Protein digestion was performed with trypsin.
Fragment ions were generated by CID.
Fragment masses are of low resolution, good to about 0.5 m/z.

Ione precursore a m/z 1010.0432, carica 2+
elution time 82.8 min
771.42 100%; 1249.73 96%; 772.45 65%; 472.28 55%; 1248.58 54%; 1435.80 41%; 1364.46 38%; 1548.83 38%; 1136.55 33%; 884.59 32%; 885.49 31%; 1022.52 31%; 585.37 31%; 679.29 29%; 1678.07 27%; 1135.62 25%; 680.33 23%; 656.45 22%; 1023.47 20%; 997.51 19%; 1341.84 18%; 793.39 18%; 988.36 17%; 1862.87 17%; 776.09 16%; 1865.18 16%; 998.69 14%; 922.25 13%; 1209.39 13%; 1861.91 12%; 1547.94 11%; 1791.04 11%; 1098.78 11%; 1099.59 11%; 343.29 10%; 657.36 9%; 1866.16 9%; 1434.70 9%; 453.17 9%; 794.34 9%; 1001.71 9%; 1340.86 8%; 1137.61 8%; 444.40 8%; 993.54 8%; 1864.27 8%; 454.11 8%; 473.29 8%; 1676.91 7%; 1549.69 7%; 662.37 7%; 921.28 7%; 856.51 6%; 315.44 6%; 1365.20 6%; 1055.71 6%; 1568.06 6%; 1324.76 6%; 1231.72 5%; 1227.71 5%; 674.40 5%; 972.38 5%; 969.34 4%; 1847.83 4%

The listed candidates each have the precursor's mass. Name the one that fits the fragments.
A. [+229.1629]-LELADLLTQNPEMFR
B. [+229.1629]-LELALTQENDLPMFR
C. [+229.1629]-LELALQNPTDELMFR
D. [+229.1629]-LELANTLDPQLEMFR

A fits best. Series b and y, matched ions: 19 for A, 9 for B, 10 for C and 11 for D.

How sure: near certain
Identified fragments:
| m/z | ion |
|---|---|
| 315.44 | a1 |
| 343.29 | b1 |
| 444.40 | a2 |
| 453.17 | y3 |
| 472.28 | b2 |
| 473.29 | b2 isotope |
| 585.37 | b3 |
| 656.45 | b4 |
| 657.36 | b4 isotope |
| 662.37 | y5-17 |
| 679.29 | y5 |
| 771.42 | b5 |
| 772.45 | b5 isotope |
| 793.39 | y6 |
| 794.34 | y6 isotope |
| 856.51 | a6 |
| 884.59 | b6 |
| 921.28 | y7 |
| 997.51 | b7 |
| 998.69 | b7 isotope |
| 1022.52 | y8 |
| 1023.47 | y8 isotope |
| 1098.78 | b8 |
| 1135.62 | y9 |
| 1231.72 | y10-17 |
| 1248.58 | y10 |
| 1340.86 | b10 |
| 1434.70 | y12 |
| 1547.94 | y13 |
| 1548.83 | b12-18 |
| 1549.69 | b12-18 isotope |
| 1676.91 | y14 |